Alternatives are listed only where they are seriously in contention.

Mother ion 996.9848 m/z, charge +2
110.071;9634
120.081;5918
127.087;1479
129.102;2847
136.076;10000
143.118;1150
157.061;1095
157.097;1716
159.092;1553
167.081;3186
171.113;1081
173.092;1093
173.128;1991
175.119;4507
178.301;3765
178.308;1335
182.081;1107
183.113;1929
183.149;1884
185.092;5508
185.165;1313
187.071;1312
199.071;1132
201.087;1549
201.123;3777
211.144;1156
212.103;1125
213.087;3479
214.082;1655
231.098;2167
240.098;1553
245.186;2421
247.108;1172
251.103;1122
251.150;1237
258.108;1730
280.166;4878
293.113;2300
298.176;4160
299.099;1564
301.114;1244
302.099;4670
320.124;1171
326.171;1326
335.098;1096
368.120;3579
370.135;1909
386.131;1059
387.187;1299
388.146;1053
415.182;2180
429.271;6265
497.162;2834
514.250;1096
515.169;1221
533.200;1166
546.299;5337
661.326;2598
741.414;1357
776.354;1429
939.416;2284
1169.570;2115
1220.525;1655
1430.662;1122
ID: ADDLVKVDTPDIVTEAEY
Conf.: 0.90
PTMs: none
Calculated mass: 1991.9575 Da
Error: -1.2 ppm
Share of listed intensity explained: 18%
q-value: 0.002
Cleavage: one end was not made by the enzyme
Assigned peaks: immonium Y (136.076); y1 (182.081); b2 (187.071); y2-18 (293.113); b3 (302.099); a4 (387.187); b4 (415.182); b5 (514.250); b7 (741.414); b11 (1169.570)

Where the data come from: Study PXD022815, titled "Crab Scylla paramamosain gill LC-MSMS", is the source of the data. The sample originates from Scylla paramamosain. The protein sample was treated with trypsin for digestion. Mass spectrometer: Orbitrap Fusion Lumos. Fragmentation method: HCD.